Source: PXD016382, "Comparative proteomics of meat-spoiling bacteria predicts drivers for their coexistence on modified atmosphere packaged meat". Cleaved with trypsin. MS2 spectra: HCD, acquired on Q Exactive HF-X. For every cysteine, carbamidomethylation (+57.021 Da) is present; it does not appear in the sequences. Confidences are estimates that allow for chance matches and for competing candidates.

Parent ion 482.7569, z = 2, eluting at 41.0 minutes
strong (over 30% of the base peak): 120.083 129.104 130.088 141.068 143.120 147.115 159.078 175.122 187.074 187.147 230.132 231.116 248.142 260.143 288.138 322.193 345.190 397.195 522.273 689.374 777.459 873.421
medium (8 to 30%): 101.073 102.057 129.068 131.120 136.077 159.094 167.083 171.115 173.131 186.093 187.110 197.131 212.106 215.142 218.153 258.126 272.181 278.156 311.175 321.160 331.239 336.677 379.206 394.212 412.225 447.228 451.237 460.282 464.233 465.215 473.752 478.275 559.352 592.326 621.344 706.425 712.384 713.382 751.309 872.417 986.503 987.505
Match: QFPNVTMK (0.99)
Mods: none
Elemental formula: C43H69N11O12S
Theoretical neutral mass: 963.4848 Da
Backbone bonds with an ion: 5 of 7
Protein match: UDP-N-acetylenolpyruvoylglucosamine reductase (murB, A0A2R8A315)
Location: 9-16
Species: Carnobacterium divergens
Precursor neutral mass: 963.499 Da
Stretches of unproven order: Q1-F2, P3-N4
Ion assignments:
101.07 → a1
120.08 → immonium F
129.10 → y1-H2O
130.09 → y1-NH3
147.12 → y1
248.14 → a2
258.13 → b2-H2O
278.16 → y2
311.18 → int PNV
336.68 → y6-NH3^2
345.19 → y6^2
379.21 → y3
412.23 → int PNVT
473.75 → parent-H2O^2
478.28 → y4
689.37 → y6